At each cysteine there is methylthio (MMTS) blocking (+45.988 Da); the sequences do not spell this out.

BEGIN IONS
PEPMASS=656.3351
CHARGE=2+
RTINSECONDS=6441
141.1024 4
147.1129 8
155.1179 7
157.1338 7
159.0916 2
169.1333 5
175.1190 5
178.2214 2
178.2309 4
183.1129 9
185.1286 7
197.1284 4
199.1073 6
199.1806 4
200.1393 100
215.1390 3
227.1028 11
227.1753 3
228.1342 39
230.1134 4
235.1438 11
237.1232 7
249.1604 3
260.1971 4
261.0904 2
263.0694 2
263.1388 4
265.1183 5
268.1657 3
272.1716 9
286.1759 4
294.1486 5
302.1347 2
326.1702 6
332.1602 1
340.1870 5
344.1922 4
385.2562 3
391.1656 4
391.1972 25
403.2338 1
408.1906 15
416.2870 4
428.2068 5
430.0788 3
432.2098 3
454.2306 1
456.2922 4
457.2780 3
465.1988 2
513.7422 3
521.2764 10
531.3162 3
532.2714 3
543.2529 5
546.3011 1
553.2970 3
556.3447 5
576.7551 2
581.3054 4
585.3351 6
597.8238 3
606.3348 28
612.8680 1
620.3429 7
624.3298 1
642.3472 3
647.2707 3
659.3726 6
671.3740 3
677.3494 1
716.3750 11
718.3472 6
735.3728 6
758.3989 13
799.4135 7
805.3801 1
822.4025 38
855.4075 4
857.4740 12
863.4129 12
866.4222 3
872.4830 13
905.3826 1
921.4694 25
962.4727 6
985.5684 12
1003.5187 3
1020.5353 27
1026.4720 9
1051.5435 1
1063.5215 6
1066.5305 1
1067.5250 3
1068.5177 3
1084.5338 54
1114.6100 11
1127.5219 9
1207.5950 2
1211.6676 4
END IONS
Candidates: {"NIYVSDVLNM[Oxidation]K": "confident"}
Modifications: oxidation on M10; Calculated monoisotopic mass: 1310.6540 Da; Error: +1.2 ppm; Bond coverage: 9 of 10; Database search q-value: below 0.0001; Source protein: LINE-1 type transposase domain-containing protein 1 (L1td1, Q587J6); Position in protein: 555-565; Organism: Mus musculus; Precursor neutral mass: 1310.656 Da; Order not shown by the fragments: N1-I2
Peak identities: 147.1129 is y1; 200.1393 is a2; 228.1342 is b2; 235.1438 is int. YV-CO; 263.1388 is int. YV; 294.1486 is y2; 302.1347 is int. VSD; 344.1922 is y3-CH4SO; 391.1656 is y3-NH3; 391.1972 is b3; 408.1906 is y3; 457.2780 is y4-CH4SO; 465.1988 is int. YVSD; 521.2764 is y4; 556.3447 is y5-CH4SO; 620.3429 is y5; 671.3740 is y6-CH4SO; 718.3472 is y6-NH3; 735.3728 is y6; 758.3989 is y7-CH4SO; 805.3801 is y7-NH3; 822.4025 is y7; 857.4740 is y8-CH4SO; 921.4694 is y8; 1020.5353 is y9-CH4SO; 1066.5305 is y9-H2O; 1084.5338 is y9

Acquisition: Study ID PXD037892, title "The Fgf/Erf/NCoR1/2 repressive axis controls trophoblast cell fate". Taxonomy: Mus musculus. Recorded for this sample: strain: TSGFP trophoblast stem cell line; material: trophoblast stem cells; genotype: Tbl1x-3xFlag overexpression; treatment: PD0325901; dose: 3 µM; extract: anti-FLAG co-immunoprecipitation of nuclear extract, on-bead digest; method: Orbitrap Fusion Lumos. Proteolysis: trypsin. Dissociation method: HCD.